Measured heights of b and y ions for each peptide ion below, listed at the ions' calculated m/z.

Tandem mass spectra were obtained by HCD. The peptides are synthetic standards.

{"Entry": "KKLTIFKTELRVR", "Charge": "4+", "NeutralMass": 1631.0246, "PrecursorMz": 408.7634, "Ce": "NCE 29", "mz": [129.102, 175.119, 236.168, 257.197, 272.190, 274.187, 292.710, 301.191, 336.711, 350.214, 366.244, 370.281, 387.235, 387.908, 421.591, 430.288, 451.283, 459.286, 471.329, 480.816, 501.984, 524.817, 543.373, 545.337, 581.359, 584.413, 631.883, 672.415, 679.930, 688.425, 731.481, 773.463, 901.558], "h": [47, 9, 1, 2, 51, 3, 1, 4, 2, 19, 1, 2, 52, 4, 7, 1, 77, 17, 6, 1, 46, 100, 2, 4, 19, 5, 35, 1, 2, 16, 2, 2, 1], "ion": ["b2^2", "y1", "b4^2", "b2", "y4^2", "y2", "b5^2", "y7^3", "y5^2", "y8^3", "b6^2", "b3", "y6^2", "y9^3", "y10^3", "y3", "y7^2", "y11^3", "b4", "b8^2", "y12^3", "y8^2", "y4", "b9^2", "y9^2", "b5", "y10^2", "y5", "b11^2", "y11^2", "b6", "y6", "y7"]}

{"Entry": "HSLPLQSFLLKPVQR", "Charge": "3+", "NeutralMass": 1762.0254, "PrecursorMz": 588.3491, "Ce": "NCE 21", "mz": [175.119, 225.098, 314.200, 338.182, 370.742, 455.743, 499.299, 512.285, 544.335, 568.827, 627.394, 676.378, 713.432, 740.478, 763.410, 813.490, 853.562, 910.478, 1023.562, 1136.646], "h": [12, 65, 10, 28, 6, 10, 59, 17, 9, 11, 24, 9, 100, 27, 8, 89, 6, 9, 12, 18], "ion": ["y1", "b2", "y5^2", "b3", "y6^2", "b8^2", "y4", "b9^2", "y9^2", "b10^2", "y5", "b6", "y12^2", "y6", "b7", "y14^2", "y7", "b8", "b9", "b10"]}

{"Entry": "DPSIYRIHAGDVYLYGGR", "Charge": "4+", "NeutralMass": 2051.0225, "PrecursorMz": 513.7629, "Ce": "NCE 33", "mz": [175.119, 213.087, 226.616, 232.140, 289.162, 300.119, 413.203, 452.225, 471.738, 491.759, 527.277, 555.788, 565.309, 604.296, 613.302, 662.836, 728.373, 744.367, 845.452, 982.510], "h": [16, 3, 11, 4, 56, 4, 3, 100, 4, 7, 6, 40, 30, 5, 92, 53, 3, 18, 8, 4], "ion": ["y1", "b2", "y4^2", "y2", "y3", "b3", "b4", "y4", "y8^2", "b8^2", "b9^2", "b10^2", "y5", "y11^2", "b11^2", "b12^2", "y6", "b13^2", "b7", "b8"]}

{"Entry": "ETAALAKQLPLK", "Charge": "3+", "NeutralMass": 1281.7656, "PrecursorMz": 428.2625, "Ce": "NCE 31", "mz": [147.113, 260.197, 357.250, 363.747, 399.266, 455.808, 491.326, 526.845, 598.392, 726.487, 797.524], "h": [100, 19, 55, 18, 46, 57, 74, 65, 23, 22, 31], "ion": ["y1", "y2", "y3", "y6^2", "y7^2", "y8^2", "y9^2", "y10^2", "y5", "y6", "y7"]}

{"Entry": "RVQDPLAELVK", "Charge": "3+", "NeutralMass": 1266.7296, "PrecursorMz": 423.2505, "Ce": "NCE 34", "mz": [147.113, 192.621, 246.181, 250.135, 256.177, 298.661, 359.265, 384.235, 385.245, 488.308, 499.262, 559.345, 596.315, 672.429, 709.399, 769.482, 780.436, 909.479], "h": [17, 3, 16, 2, 14, 4, 10, 18, 11, 9, 100, 43, 38, 10, 5, 7, 1, 2], "ion": ["y1", "b3^2", "y2", "b4^2", "b2", "b5^2", "y3", "b3", "y7^2", "y4", "b4", "y5", "b5", "y6", "b6", "y7", "b7", "b8"]}

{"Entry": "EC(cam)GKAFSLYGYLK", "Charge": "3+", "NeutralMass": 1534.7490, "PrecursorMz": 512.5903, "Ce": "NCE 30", "mz": [147.113, 260.197, 290.081, 322.176, 423.260, 480.282, 623.845, 643.345, 693.302, 695.329, 703.860, 756.429, 780.334, 843.461, 893.419, 990.529, 1061.567], "h": [24, 25, 3, 18, 7, 65, 12, 100, 3, 2, 7, 21, 4, 21, 3, 5, 7], "ion": ["y1", "y2", "b2", "y5^2", "y3", "y4", "y11^2", "y5", "b6", "b12^2", "y12^2", "y6", "b7", "y7", "b8", "y8", "y9"]}

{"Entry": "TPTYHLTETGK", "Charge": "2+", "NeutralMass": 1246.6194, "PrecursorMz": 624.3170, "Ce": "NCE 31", "mz": [147.113, 199.108, 204.134, 300.155, 305.182, 357.184, 393.211, 407.708, 434.225, 463.219, 472.230, 474.743, 525.267, 535.272, 573.793, 600.278, 648.356, 713.362, 785.415, 814.409, 943.452, 948.479, 1044.500, 1049.526, 1101.521, 1146.579], "h": [14, 25, 25, 10, 32, 1, 21, 1, 8, 9, 2, 13, 27, 31, 100, 8, 39, 10, 58, 4, 9, 38, 5, 40, 5, 5], "ion": ["y1", "b2", "y2", "b3", "y3", "b6^2", "y7^2", "b7^2", "y4", "b4", "b8^2", "y8^2", "y9^2", "y5", "y10^2", "b5", "y6", "b6", "y7", "b7", "b8", "y8", "b9", "y9", "b10", "y10"]}

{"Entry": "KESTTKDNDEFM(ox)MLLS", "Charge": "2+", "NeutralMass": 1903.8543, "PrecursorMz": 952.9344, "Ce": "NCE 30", "mz": [219.134, 258.145, 446.225, 547.272, 648.291, 675.367, 721.809, 787.329, 790.394, 843.871, 900.413, 904.437, 1019.464, 1148.507, 1295.575], "h": [11, 12, 11, 20, 24, 15, 100, 95, 8, 84, 33, 12, 16, 18, 12], "ion": ["y2", "b2", "b4", "b5", "b11^2", "b6", "b12^2", "b13^2", "b7", "b14^2", "b15^2", "b8", "b9", "b10", "b11"]}

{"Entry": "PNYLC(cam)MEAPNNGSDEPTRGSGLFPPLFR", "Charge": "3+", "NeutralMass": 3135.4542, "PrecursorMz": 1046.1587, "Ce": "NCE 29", "mz": [175.119, 212.103, 375.166, 488.250, 629.377, 648.281, 722.907, 779.321, 787.428, 888.457, 908.364, 916.968, 979.401, 1031.011, 1079.537, 1090.604, 1115.056, 1179.577, 1245.098, 1325.113, 1381.655], "h": [20, 81, 95, 38, 11, 12, 23, 11, 34, 7, 10, 17, 21, 10, 100, 10, 53, 36, 21, 36, 9], "ion": ["y1", "b2", "b3", "b4", "y5", "b5", "y13^2", "b6", "y14^2", "y16^2", "b7", "y17^2", "b8", "y19^2", "y20^2", "y10", "y21^2", "y22^2", "y23^2", "y24^2", "y25^2"]}